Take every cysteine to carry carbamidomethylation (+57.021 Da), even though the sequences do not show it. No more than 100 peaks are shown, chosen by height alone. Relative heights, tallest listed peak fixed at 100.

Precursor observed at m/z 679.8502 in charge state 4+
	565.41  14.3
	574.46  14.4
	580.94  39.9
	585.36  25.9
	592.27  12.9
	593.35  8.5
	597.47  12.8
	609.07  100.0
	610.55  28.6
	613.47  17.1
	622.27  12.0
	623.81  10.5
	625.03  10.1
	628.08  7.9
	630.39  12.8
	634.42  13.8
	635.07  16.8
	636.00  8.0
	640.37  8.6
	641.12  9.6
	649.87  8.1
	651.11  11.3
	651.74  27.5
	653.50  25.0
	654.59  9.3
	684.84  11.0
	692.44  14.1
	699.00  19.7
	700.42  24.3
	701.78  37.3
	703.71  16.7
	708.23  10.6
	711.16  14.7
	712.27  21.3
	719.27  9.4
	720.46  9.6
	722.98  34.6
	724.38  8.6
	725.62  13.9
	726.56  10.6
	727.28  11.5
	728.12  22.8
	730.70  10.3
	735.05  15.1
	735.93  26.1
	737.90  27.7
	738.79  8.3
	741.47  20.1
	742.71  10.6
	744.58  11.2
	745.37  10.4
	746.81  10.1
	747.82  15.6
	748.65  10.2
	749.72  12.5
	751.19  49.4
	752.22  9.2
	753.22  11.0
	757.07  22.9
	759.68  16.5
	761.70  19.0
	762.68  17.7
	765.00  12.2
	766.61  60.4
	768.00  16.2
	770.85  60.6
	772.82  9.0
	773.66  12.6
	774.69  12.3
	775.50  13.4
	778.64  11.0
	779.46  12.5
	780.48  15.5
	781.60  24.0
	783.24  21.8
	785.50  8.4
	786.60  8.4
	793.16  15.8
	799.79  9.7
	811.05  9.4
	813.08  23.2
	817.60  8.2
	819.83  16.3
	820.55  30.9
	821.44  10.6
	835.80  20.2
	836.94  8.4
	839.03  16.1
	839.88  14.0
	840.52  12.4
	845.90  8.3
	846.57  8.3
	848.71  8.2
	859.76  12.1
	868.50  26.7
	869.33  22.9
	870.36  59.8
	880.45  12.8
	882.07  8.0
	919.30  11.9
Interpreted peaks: 609.07 = y10(2+), 722.98 = y12(2+), 766.61 = y13(2+), 585.36 = b5, 880.45 = b8, 701.78 = b13(2+), 751.19 = b14(2+), 628.08 = b12-H2O(2+)
Peptide matches: {"DLEKVPVVTGFSEVGPWGNSRTRW": 0.99}
Formula: C123H186N34O36
Calculated monoisotopic mass: 2715.3769 Da
Error: -1.9 ppm
Matched intensity: 19%
Bonds covered: 6 of 23
Precursor neutral mass: 2715.372 Da

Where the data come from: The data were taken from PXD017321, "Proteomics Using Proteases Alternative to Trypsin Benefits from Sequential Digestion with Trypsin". Taxonomy: Schizosaccharomyces pombe OY26. Recorded for this sample: strain: oy26; material: whole cell lysate; extract: in-gel digest with AspN. Digestion of the proteins employed Asp-N. Instrument: LTQ Orbitrap Elite, CID. Low-resolution MS/MS; allow 0.5 m/z on fragment masses.